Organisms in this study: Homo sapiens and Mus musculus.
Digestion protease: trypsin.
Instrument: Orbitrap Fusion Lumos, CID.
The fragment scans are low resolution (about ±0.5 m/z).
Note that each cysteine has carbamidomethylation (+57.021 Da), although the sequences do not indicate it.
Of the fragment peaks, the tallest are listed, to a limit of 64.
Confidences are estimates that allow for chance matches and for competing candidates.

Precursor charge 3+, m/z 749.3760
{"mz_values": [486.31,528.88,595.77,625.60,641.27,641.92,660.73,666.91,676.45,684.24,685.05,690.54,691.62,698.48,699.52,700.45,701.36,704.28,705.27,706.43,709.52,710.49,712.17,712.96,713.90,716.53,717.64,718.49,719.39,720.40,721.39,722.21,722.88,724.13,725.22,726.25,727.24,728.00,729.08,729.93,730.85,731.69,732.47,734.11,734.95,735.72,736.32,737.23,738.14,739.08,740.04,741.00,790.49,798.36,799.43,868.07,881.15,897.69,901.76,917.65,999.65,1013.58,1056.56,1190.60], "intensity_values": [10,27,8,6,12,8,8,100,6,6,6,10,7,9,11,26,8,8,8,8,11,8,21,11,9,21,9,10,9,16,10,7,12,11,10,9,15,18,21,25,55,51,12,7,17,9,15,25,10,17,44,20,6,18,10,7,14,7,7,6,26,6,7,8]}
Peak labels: 486.31 (y4) | 1056.56 (y11) | 528.88 (y11++) | 641.27 (y14++) | 685.05 (y15++) | 901.76 (y19++) | 999.65 (y21++) | 666.91 (y21+++) | 1190.60 (b12) | 881.15 (b19++) | 684.24 (y6-NH3)
Proposed peptide: FTPVASKFSPGAPGGSGSQPNQK
Estimated confidence: 90%
Elemental formula: C99H152N28O32
Calculated monoisotopic mass: 2245.1127 Da
Precursor error: -2.9 ppm
Matched intensity: 23%
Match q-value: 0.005
From protein: Zyxin (ZYX, Q15942)
Protein positions: 273-295
Organism: Homo sapiens
Order taken from the database: F1-T2, P3-V4, A5-F8, P10-A12, P13-Q19, P20-K23